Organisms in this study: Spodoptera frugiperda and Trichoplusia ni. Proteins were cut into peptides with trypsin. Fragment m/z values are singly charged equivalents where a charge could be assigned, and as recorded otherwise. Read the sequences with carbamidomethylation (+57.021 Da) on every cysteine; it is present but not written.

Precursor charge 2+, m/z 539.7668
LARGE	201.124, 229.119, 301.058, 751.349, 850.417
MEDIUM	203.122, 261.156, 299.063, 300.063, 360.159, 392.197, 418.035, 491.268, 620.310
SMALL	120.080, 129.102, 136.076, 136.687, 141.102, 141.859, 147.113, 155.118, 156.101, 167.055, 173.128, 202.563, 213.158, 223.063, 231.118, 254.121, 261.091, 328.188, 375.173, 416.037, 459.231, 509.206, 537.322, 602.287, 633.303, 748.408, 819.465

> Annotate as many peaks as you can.
147.113  y1 +K
261.156  y2 +N
392.197  y3 +M
491.268  y4 +V
620.310  y5 +E
751.349  y6 +M
850.417  y7 +V
229.119  b2 +DI
328.188  b3 +V
459.231  b4 +M
129.102  y1-H2O
375.173  y3-NH3
201.124  a2
203.122  int. VM-CO
231.118  int. VM
261.091  int. ME
360.159  int. VME

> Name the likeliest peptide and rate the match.
DIVMEVMNK
Probability correct: 0.99
Other candidates: none close

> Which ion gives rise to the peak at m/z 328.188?
What appears at m/z 328.188 is b3, namely the first 3 residues (DIV), charge 1+.

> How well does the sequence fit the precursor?
Calc. m/z 539.7672, error -0.7 ppm.